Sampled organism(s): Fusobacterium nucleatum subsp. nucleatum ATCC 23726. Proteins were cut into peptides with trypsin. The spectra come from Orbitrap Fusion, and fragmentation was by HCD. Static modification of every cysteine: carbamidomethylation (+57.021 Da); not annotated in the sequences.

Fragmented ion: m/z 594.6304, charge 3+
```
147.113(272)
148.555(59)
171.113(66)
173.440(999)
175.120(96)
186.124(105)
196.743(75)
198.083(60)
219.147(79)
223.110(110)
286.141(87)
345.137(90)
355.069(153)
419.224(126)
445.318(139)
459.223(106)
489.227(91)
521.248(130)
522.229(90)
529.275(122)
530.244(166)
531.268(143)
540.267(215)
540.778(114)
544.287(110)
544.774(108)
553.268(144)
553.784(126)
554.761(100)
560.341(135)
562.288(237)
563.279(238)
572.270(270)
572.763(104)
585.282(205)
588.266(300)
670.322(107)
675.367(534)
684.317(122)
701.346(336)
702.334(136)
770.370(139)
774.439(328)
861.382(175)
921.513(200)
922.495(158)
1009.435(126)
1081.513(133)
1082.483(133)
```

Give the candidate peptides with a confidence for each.
KDSQEICFVDDGKLK
Probability correct: 99%
Alternative assignments: none in contention

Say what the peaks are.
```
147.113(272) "y1"
148.555(59) "n/a"
171.113(66) "n/a"
173.440(999) "n/a"
175.120(96) "n/a"
186.124(105) "n/a"
196.743(75) "n/a"
198.083(60) "n/a"
219.147(79) "n/a"
223.110(110) "n/a"
286.141(87) "n/a"
345.137(90) "n/a"
355.069(153) "n/a"
419.224(126) "n/a"
445.318(139) "y4"
459.223(106) "b4"
489.227(91) "n/a"
521.248(130) "n/a"
522.229(90) "n/a"
529.275(122) "n/a"
530.244(166) "n/a"
531.268(143) "n/a"
540.267(215) "n/a"
540.778(114) "n/a"
544.287(110) "n/a"
544.774(108) "n/a"
553.268(144) "n/a"
553.784(126) "n/a"
554.761(100) "n/a"
560.341(135) "y5"
562.288(237) "n/a"
563.279(238) "n/a"
572.270(270) "n/a"
572.763(104) "n/a"
585.282(205) "n/a"
588.266(300) "b5"
670.322(107) "n/a"
675.367(534) "y6"
684.317(122) "b6-NH3"
701.346(336) "b6"
702.334(136) "n/a"
770.370(139) "n/a"
774.439(328) "y7"
861.382(175) "b7"
921.513(200) "y8"
922.495(158) "n/a"
1009.435(126) "n/a"
1081.513(133) "n/a"
1082.483(133) "n/a"
```

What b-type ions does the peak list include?
b4, b5, b6 and b7.

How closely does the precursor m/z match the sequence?
A theoretical m/z of 594.6295 puts the error at +1.6 ppm.